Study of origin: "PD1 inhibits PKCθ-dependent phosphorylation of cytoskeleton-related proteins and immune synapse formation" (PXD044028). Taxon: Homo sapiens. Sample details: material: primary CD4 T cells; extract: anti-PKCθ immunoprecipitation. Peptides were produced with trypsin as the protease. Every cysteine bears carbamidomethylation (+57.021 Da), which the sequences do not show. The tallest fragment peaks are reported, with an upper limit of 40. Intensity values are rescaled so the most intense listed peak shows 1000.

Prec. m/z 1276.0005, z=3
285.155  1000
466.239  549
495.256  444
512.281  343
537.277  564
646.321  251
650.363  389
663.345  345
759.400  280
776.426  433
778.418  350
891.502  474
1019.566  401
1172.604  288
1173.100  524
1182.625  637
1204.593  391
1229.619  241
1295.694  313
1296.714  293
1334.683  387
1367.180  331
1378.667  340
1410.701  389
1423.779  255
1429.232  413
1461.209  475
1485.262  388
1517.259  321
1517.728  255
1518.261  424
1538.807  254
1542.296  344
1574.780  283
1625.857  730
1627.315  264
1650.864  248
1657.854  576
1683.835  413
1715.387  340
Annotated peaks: 285.155 [b(3)], 466.239 [y(3)], 495.256 [b(5)-NH3], 512.281 [b(5)], 537.277 [y(4)], 650.363 [y(5)], 663.345 [b(7)-NH3], 776.426 [b(8)-NH3], 778.418 [y(6)], 891.502 [y(7)], 1019.566 [y(8)], 1182.625 [y(9)], 1204.593 [y(19) 2+], 1295.694 [y(10)], 1423.779 [y(11)], 1485.262 [y(25)-CH4SO 2+], 1517.259 [y(25) 2+], 1625.857 [y(28)-CH4SO 2+], 1657.854 [y(28) 2+]
Candidates, best first:
1. NIGLNPALLTSPINPQHM[+15.9949]TM[+15.9949]LNQLYQLQLAYQR | 90%
Formula: C169H273N47O50S2; Monoisotopic mass: 3824.9706 Da; Intensity explained: 56%; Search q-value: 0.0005; Taxon: Homo sapiens